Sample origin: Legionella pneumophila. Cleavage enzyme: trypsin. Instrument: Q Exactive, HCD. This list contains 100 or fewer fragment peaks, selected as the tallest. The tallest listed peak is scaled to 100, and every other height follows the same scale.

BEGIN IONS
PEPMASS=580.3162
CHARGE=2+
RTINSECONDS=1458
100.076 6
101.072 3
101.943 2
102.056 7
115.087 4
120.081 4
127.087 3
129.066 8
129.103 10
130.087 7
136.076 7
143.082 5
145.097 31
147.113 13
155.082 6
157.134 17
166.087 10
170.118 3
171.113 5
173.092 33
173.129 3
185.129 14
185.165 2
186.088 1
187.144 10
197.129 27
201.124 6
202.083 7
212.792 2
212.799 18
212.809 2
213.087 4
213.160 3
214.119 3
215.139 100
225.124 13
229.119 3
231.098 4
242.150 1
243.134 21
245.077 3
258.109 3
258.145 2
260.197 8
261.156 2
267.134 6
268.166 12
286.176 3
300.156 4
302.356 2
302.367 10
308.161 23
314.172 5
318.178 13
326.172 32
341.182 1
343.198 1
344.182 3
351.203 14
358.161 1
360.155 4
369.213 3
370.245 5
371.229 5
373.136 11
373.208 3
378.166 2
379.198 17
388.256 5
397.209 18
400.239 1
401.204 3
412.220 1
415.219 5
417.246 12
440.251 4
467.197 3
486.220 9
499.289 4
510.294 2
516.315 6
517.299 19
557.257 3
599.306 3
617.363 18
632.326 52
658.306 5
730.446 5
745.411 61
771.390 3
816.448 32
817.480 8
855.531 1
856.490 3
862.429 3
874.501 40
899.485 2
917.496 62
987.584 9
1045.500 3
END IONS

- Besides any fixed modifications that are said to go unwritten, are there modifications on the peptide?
  No, nothing to report.

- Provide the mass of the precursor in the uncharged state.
  A neutral mass of 1158.618 Da follows from (m/z − 1.00728) × 2.

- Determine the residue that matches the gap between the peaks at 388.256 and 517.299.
  The interval measures 129.043 and matches glutamate (E), residue mass 129.043.

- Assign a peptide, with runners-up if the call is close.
  EITALDEQIK
Estimated confidence: 0.99

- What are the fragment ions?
  imm(Q) 101.072 | a1 102.056 | y1-H2O 129.103 | y1-NH3 130.087 | y1 147.113 | int(AL-CO) 157.134 | int(AL) 185.129 | int(LD-CO) 201.124 | a2 215.139 | b2-H2O 225.124 | int(LD) 229.119 | int(QI) 242.150 | b2 243.134 | int(DE) 245.077 | int(EQ) 258.109 | y2 260.197 | int(ALD) 300.156 | b3-H2O 326.172 | b3 344.182 | int(LDE) 358.161 | y3-H2O 370.245 | y3-NH3 371.229 | int(DEQ) 373.136 | y6²⁺ 373.208 | y3 388.256 | b4-H2O 397.209 | int(TALD) 401.204 | b4 415.219 | int(LDEQ) 486.220 | y4-H2O 499.289 | b5-H2O 510.294 | y4 517.299 | y5 632.326 | y6 745.411 | y7 816.448 | y8-H2O 899.485 | y8 917.496
Probable co-eluting peptide: ATIGSITVVGNK (2+, m/z 580.34): b2 173.092 | y2 261.156 | b3 286.176 | y3 318.178 | b4 343.198 | y4 417.246 | y5 516.315 | y6 617.363 | y7 730.446 | y8 817.480 | y9 874.501 | y10 987.584